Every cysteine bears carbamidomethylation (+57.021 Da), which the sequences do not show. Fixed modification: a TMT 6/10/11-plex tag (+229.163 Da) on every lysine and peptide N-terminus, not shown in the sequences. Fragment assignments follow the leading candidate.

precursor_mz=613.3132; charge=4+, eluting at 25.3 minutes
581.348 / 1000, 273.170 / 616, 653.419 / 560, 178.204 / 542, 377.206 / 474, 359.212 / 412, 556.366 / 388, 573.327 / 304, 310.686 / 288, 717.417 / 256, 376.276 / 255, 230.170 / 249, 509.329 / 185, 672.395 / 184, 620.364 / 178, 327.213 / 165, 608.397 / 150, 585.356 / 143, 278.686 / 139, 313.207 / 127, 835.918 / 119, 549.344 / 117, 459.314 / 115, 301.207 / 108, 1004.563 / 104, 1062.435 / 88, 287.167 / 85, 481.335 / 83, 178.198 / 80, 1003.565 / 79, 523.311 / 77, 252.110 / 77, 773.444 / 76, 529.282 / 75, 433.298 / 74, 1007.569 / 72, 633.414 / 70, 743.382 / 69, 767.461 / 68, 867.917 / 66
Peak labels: intact tag 230.170; y3-CH4SO^2+ 278.686; y3^2+ 310.686; y4-CH4SO^2+ 327.213; y4^2+ 359.212; y1 376.276; b1 377.206; y2-CH4SO 459.314; b3-CH4SO 509.329; y2 523.311; y3-CH4SO 556.366; b3 573.327; b4-CH4SO 608.397; y3 620.364; y4-CH4SO 653.419; b4 672.395; y4 717.417; y5-CH4SO 767.461; b5 773.444
Possible identities:
1) M(ox)PVVTEGSQNHGHNPPM(ox)K - 0.90
Mass error: -0.4 ppm
Bonds covered: 8 of 17
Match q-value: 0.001
Source protein: Histone-lysine N-methyltransferase SETDB1 (Setdb1, O88974)
Protein positions: 1068-1085
Observed mass: 2449.224 Da
Order taken from the database: P2-V3, E6-N14

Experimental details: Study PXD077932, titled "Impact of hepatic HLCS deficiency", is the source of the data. Organism of origin: Mus musculus. The sample: run type: fraction series; material: liver; genotype: Hlcs floxed; time: 24 h fasted; tmt mix: eGFP-injected control and iCre-injected Hlcs liver knockout; fraction: 15. Digestion: trypsin. Recorded with HCD fragmentation (instrument: Orbitrap Fusion Lumos).